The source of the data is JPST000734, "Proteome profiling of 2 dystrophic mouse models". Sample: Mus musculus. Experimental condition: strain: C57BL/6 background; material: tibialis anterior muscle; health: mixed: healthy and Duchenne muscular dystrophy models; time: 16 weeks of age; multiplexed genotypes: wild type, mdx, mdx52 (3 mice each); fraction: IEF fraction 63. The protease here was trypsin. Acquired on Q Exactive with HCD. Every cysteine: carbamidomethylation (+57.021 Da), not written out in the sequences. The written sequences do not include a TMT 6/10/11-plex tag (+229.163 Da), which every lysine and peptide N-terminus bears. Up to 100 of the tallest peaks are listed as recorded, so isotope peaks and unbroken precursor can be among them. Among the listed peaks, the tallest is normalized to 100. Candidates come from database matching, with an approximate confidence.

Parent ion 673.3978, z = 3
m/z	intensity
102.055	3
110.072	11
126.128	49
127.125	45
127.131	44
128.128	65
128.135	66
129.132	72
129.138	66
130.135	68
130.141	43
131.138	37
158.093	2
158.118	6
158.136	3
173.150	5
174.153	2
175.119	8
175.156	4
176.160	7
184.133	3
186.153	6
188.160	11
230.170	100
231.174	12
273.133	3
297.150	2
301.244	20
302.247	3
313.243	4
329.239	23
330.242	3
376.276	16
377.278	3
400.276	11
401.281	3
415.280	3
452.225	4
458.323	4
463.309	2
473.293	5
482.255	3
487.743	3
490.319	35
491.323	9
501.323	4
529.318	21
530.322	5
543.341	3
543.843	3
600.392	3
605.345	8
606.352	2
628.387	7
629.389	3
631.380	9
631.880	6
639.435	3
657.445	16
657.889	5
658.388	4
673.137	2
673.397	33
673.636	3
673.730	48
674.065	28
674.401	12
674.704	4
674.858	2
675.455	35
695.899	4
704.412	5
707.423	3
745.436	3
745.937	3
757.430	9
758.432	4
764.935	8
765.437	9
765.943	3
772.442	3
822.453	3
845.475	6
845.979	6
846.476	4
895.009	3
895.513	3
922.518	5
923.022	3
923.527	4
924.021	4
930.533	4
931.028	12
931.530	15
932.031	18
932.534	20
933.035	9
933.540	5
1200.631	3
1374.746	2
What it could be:
* VAEVEGE(+14.02)KVDNK, probability 0.90
PTMs: methylation on E7
Chemical formula: C80[13C]12H155N18[15N]3O28
Precursor mass error: +2.6 ppm
From protein: Mitochondrial proton/calcium exchanger protein (Letm1, Q9Z2I0)
Protein positions: 451-462
Peak identities:
m/z 376.276: y1
m/z 490.319: y2
m/z 605.345: y3
m/z 704.412: y4
m/z 631.380: y7^2
m/z 695.899: y8^2
m/z 745.436: y9^2
m/z 845.475: y11^2
m/z 329.239: b1
m/z 400.276: b2
m/z 529.318: b3
m/z 628.387: b4
m/z 757.430: b5
m/z 657.889: b8^2
m/z 707.423: b9^2
m/z 764.935: b10^2
m/z 473.293: y2-17
m/z 301.244: a1
m/z 501.323: a3
m/z 600.392: a4
m/z 673.397: prec^3
m/z 102.055: immonium E
m/z 230.170: tag ion
m/z 126.128: reporter
m/z 127.125: reporter
m/z 127.131: reporter
m/z 128.128: reporter
m/z 128.135: reporter
m/z 129.132: reporter
m/z 129.138: reporter
m/z 130.135: reporter
m/z 130.141: reporter
m/z 131.138: reporter
m/z 231.174: tag ion 13C
m/z 302.247: a1 13C
m/z 330.242: b1 13C
m/z 377.278: y1 13C
m/z 401.281: b2 13C
m/z 491.323: y2 13C
m/z 530.322: b3 13C
m/z 606.352: y3 13C
m/z 629.389: b4 13C
m/z 631.880: y7^2 13C
m/z 658.388: b8^2 13C
m/z 673.730: prec^3 13C
m/z 674.065: prec^3 13C2
m/z 674.401: prec^3 13C3
m/z 745.937: y9^2 13C
m/z 758.432: b5 13C
m/z 765.437: b10^2 13C
m/z 765.943: b10^2 13C2
m/z 845.979: y11^2 13C
m/z 846.476: y11^2 13C2